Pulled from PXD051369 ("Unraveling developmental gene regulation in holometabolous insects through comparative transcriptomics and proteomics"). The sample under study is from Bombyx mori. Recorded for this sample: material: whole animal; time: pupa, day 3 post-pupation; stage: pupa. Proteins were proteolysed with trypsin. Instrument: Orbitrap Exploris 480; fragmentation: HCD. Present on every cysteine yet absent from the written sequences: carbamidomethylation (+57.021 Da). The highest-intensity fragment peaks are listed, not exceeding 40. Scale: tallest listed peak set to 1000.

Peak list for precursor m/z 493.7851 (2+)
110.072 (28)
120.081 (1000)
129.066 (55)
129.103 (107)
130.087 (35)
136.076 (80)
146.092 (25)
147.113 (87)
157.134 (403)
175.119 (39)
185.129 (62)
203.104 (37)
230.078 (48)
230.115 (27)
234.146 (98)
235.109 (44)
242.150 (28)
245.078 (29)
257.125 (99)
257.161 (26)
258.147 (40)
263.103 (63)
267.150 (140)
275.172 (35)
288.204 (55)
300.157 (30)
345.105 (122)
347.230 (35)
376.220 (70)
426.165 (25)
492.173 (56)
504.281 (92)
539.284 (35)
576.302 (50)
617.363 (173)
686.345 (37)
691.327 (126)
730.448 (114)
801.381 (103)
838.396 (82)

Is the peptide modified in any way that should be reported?
Modifications to report: none.

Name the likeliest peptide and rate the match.
  AGQIISEIR (confident, 99%)

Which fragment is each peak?
mz,ion
129.066,b2
175.119,y1
257.125,b3
288.204,y2
504.281,y4
617.363,y5
730.448,y6
Apparently also in the isolation window: AIDFYTQK, 2+, precursor 493.25. Ions: y1 147.113, b2 185.129, y2 275.172, b3 300.157, y3 376.220, y4 539.284, y6 801.381